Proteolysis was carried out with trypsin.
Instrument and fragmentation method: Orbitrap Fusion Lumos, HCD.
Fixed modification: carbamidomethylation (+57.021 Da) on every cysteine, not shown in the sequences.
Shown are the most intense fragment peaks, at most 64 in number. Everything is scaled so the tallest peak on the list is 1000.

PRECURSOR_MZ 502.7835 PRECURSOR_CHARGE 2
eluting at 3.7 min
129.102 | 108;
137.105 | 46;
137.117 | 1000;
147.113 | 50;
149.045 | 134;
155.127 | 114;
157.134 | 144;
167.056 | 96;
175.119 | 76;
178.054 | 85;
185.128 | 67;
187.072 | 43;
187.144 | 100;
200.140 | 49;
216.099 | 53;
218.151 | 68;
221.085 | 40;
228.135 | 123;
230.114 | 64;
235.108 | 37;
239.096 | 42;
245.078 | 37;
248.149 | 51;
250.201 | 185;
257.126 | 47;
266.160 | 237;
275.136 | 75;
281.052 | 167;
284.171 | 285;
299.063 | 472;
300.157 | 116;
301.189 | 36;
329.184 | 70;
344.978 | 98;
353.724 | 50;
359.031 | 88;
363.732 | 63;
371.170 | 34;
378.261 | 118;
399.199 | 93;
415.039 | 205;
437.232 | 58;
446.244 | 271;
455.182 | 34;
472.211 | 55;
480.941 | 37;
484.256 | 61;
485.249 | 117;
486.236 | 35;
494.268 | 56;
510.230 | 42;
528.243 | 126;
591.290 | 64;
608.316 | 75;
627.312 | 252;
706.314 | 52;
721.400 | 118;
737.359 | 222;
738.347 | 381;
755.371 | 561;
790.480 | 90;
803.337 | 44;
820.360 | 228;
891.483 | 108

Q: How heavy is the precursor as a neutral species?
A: Multiplying (m/z − 1.00728) by 2 gives a neutral mass of 1003.552 Da.

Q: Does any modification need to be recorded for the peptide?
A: Yes. Modification entry: a heavy SILAC label on K2 and a heavy SILAC label on K8.

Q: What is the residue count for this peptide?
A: 8 residues.

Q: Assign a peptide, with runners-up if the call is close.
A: {"LK[+8.0142]QVEDEK[+8.0142]": "99%"}

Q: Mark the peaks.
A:
mz,ion
137.117,y_1-H2O+
755.371,y_6+
738.347,y_6-NH3+
284.171,y_2+
446.244,y_7++
627.312,y_5+
266.160,y_2-H2O+
737.359,y_6-H2O+
250.201,b_2+
528.243,y_4+
721.400,b_6+
378.261,b_3+
155.127,y_1+
891.483,y_7+
399.199,y_3+
494.268,precursor-NH3++
510.230,y_4-H2O+

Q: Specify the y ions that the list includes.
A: y1, y2, y3, y4, y5, y6 and y7.

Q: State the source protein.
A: Myosin-9 (MYH9, P35579), residues 1331 to 1338.